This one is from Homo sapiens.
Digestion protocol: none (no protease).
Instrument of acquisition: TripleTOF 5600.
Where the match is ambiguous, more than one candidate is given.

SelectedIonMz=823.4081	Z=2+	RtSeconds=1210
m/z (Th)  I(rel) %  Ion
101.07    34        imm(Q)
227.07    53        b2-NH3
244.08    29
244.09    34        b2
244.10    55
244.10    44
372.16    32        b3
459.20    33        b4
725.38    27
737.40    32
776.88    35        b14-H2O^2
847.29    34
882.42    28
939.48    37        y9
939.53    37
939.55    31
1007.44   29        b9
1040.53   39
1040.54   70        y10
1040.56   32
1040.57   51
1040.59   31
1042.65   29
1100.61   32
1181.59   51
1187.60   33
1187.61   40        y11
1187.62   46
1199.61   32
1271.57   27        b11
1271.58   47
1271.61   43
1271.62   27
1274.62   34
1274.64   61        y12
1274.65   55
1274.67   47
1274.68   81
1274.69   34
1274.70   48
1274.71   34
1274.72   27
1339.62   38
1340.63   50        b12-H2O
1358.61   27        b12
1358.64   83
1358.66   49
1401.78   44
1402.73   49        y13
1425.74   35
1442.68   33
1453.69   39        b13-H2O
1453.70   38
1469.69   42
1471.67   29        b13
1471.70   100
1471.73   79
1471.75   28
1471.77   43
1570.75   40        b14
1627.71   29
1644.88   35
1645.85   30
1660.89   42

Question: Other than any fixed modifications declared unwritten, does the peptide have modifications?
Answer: No, none.

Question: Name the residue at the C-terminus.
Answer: G, glycine.

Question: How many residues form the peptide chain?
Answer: 15 residues long.

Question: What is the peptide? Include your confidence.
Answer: DQQSFTGSRTYSLVG
Chance of being right: 0.99

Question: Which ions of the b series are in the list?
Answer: b2, b3, b4, b9, b11, b12, b13 and b14.

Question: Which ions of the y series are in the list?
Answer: y9, y10, y11, y12 and y13.